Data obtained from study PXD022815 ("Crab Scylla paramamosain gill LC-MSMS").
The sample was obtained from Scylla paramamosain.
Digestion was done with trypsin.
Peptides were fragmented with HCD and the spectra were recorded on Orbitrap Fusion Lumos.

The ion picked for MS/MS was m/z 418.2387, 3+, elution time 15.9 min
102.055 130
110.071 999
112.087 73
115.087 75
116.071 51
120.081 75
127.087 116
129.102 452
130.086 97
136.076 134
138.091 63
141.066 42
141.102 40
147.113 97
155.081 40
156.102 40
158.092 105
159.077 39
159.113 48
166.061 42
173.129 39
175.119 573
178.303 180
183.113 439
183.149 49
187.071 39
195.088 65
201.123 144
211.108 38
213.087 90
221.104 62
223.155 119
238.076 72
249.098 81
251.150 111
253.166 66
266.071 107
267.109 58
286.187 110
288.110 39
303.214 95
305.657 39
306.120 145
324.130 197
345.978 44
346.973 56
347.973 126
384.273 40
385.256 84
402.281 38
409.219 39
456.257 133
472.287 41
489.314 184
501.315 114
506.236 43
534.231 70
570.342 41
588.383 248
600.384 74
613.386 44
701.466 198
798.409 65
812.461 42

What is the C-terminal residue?
Arginine, symbol R.

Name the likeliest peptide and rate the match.
1. EVGEHLVSVKR (99%)

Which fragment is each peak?
102.055	a1+
110.071	immonium H
112.087	immonium R-NH3
158.092	y1-NH3+
159.077	int(GE-CO)
175.119	y1+
187.071	int(GE)
201.123	a2+
211.108	b2-H2O+
223.155	int(HL-CO)
249.098	int(EH-H2O)
251.150	int(HL)
267.109	int(EH)
286.187	y2-NH3+
303.214	y2+
306.120	int(GEH-H2O)
324.130	int(GEH)
384.273	y3-H2O+
385.256	y3-NH3+
402.281	y3+
472.287	y4-NH3+
489.314	y4+
534.231	b5-H2O+
588.383	y5+
701.466	y6+

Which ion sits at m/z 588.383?
The peak at m/z 588.383 is the ion y5+, which here means the last 5 residues (VSVKR), charge 1+.